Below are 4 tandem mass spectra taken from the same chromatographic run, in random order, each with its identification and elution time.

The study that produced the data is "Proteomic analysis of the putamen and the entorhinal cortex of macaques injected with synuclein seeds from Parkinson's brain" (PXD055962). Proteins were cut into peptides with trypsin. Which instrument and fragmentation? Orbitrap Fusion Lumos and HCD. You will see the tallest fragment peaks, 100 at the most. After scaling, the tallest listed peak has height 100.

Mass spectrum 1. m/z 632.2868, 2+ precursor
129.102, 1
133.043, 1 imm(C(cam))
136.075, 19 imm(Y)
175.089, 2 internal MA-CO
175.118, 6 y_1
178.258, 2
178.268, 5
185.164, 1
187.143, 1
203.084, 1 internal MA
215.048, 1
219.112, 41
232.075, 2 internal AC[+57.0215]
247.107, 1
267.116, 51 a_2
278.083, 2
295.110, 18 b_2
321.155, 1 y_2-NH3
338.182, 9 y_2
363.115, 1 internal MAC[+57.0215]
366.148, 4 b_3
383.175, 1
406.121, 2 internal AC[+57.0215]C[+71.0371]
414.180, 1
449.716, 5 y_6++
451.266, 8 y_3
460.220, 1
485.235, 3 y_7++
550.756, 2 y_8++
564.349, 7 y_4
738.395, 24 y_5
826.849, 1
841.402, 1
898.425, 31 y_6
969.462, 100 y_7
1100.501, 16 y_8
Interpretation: YMAC[+57.0215]C[+71.0371]LLYR
Match probability: 90%
Retention time: 49.7 min

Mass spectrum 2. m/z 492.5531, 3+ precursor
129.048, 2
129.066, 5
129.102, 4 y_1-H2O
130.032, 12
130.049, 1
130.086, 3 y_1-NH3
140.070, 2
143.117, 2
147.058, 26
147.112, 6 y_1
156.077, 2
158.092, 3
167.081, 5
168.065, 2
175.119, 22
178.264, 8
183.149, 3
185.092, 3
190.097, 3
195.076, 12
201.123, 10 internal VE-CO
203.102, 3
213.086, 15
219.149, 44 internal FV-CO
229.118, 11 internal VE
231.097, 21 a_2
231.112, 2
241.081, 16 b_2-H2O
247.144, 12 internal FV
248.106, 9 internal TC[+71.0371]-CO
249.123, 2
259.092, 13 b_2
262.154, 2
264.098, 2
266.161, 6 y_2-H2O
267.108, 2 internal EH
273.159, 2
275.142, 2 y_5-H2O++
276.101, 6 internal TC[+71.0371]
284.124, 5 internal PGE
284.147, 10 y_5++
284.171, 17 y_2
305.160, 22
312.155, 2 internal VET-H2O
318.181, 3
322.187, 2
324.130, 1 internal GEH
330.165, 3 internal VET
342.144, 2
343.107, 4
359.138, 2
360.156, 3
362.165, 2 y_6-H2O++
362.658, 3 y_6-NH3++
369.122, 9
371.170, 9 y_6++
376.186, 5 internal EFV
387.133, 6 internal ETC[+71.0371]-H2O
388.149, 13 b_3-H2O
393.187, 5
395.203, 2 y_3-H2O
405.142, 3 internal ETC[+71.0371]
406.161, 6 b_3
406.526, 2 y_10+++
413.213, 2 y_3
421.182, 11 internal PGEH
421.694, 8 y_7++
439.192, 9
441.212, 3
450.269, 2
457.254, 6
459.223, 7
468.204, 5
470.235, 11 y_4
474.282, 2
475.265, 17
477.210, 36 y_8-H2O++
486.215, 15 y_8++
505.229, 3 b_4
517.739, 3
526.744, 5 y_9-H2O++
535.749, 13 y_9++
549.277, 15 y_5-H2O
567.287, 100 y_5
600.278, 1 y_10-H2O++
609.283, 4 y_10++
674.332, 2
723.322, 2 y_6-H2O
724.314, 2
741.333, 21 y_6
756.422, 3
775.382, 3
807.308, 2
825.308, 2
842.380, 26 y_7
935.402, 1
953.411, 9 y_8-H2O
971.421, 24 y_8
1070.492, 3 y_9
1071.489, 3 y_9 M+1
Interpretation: EEFVETC[+71.0371]PGEHK
Match probability: 90%
Retention time: 27.7 min

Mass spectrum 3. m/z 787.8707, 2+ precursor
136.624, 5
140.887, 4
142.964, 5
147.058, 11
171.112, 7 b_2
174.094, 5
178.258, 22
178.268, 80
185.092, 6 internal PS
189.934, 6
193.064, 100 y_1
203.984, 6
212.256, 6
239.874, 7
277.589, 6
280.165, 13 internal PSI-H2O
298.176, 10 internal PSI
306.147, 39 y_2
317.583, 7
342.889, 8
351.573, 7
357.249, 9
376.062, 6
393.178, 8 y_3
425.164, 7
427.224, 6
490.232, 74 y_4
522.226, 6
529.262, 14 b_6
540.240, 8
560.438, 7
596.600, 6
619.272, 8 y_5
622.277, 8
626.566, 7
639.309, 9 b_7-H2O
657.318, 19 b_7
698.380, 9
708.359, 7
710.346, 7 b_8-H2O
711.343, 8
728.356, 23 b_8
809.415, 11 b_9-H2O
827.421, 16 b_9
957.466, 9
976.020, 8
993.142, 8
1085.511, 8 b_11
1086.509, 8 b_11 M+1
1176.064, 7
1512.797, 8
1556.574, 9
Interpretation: AVTEGAQAVEEPSIC[+71.0371]
Match probability: 90%
Retention time: 51.9 min

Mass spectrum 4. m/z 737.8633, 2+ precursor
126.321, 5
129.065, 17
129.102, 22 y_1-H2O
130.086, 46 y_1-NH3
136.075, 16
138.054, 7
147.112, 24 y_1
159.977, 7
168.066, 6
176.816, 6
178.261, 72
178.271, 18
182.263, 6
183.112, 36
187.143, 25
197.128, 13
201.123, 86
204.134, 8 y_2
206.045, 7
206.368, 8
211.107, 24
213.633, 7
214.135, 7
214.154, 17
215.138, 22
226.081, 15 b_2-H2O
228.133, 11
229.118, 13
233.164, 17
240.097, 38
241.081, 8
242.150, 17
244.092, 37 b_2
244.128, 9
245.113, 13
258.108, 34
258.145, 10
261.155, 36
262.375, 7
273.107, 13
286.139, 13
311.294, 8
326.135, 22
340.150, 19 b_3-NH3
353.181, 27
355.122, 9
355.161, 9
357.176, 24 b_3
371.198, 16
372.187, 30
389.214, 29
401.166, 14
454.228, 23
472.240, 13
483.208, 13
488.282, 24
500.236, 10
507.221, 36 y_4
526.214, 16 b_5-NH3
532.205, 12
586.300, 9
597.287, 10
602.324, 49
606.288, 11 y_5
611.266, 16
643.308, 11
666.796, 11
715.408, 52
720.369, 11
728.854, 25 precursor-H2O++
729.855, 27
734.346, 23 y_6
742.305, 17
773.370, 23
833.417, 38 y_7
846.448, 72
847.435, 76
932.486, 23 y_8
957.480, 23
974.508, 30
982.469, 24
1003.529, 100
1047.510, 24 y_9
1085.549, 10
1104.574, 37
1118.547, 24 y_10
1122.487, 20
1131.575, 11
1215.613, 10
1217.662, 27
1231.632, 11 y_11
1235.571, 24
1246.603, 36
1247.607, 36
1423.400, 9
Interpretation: QDLADVVQVC[+57.0215]E[+14.0157]GK
Match probability: 90%
Retention time: 51.4 min